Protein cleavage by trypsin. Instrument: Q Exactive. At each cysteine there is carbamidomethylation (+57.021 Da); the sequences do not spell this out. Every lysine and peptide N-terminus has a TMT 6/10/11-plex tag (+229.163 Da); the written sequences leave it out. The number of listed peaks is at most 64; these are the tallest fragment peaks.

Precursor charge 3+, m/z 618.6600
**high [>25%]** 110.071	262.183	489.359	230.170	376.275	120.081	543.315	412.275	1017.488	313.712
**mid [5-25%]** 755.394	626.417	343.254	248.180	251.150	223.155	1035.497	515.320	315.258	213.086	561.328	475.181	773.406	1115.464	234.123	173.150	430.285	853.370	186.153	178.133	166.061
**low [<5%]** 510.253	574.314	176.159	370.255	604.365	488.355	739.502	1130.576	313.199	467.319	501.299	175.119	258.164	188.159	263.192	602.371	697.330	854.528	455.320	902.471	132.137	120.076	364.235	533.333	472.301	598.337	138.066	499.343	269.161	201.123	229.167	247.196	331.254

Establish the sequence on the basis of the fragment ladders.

The precursor at m/z 618.6600 with charge 3+ has a neutral mass of 1852.958 Da.

y fragments, read from the C-terminus, starting with one water and one proton (19.018):
y1 376.275: +357.257 = K(+229.16)
y2 489.359: +113.084 = L/I
y3 626.417: +137.058 = H
y4 739.502: +113.085 = L/I
y5 854.528: +115.026 = D
What remains between the final y ion and the whole peptide (MH+)? 999.44 = a gap of unknown composition

b ions, from the N-terminus, starting at a proton (1.007):
b1 343.254: +342.247 = L/I with the terminal +229.16
b2 510.253: +166.999 = S(+79.97)
b ion 853.370: +343.117 = a gap of unknown composition
b ion 1115.464: +262.094 = a gap that fits D + F, or M + M (order open)

Joining the ladders at b 853.370 and y 854.528: 147.07 = F

So far the sequence reads LS[Phospho]<gap 343.117>FDLHLK, with masses in place of the unread parts. Read L as L or I.

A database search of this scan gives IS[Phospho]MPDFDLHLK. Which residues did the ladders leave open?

- MPD: calculated 343.120, observed 343.117
Calculated mass 1852.956 Da; observed 1852.958 Da.

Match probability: 0.99
Peak labels: imm H = 110.071; imm F = 120.081; int PD = 213.086; int LH-CO = 223.155; whole tag = 230.170; int LH = 251.150; y3(2+) = 313.712; a1 = 315.258; b1 = 343.254; int LHL = 364.235; y4(2+) = 370.255; y1 = 376.275; b2-H3PO4 = 412.275; int PDFD = 475.181; y2 = 489.359; y6(2+) = 501.299; b2 = 510.253; b3-H3PO4 = 543.315; y8-H2O(2+) = 598.337; y3 = 626.417; y4 = 739.502; b5-H3PO4 = 755.394; b5 = 853.370; y5 = 854.528; b6-H3PO4 = 902.471; b7-H3PO4 = 1017.488; b7 = 1115.464; b8-H3PO4 = 1130.576